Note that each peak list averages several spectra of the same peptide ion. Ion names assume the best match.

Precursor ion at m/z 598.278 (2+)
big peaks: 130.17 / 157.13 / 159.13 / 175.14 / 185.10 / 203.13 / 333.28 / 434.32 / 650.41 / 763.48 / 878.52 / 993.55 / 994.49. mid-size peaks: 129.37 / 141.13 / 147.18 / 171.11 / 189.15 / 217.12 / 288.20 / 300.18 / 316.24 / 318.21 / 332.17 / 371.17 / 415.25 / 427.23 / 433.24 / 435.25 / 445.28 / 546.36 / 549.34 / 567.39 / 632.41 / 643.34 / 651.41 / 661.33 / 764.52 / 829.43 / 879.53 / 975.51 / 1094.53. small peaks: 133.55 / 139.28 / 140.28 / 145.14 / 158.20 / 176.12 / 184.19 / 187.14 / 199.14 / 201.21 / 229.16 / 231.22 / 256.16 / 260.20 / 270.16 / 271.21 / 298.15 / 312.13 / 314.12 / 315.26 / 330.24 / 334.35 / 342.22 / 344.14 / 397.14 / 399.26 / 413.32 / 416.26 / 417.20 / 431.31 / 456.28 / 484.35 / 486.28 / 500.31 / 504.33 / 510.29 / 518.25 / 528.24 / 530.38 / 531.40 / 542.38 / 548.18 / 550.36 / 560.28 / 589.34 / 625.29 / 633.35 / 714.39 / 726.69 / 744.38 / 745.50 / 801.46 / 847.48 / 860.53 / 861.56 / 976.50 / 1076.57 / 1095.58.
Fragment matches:
ion	m/z
y1 +K	147.18
y2 +W	333.28
y3 +T	434.32
y4 +D	549.34
y5 +T	650.41
y6 +I	763.48
y7 +D	878.52
y8 +D	993.55
y9 +T	1094.53
b2 +TT	203.13
b3 +D	318.21
b4 +D	433.24
b5 +I	546.36
y1-17	130.17
y2-18	315.26
y2-17	316.24
y5-18	632.41
y6-18	745.50
y7-18	860.53
y8-18	975.51
y9-18	1076.57
b2-18	185.10
b3-18	300.18
b4-18	415.25
b5-18	528.24
b7-18	744.38
a2	175.14
W immonium	159.13
y3 iso1	435.25
y4 iso1	550.36
y5 iso1	651.41
y6 iso1	764.52
y7 iso1	879.53
y8 iso1	994.49
y9 iso1	1095.58
Ranked matches:
  TTDDITDTWK	99%
Modified residues: none
Formula: C51H78N12O21
Explained intensity: 71%
Cleavages seen: 9 of 9

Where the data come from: organism=Zea mays. Fragmentation mode: HCD. Low-resolution MS/MS; allow 0.5 m/z on fragment masses.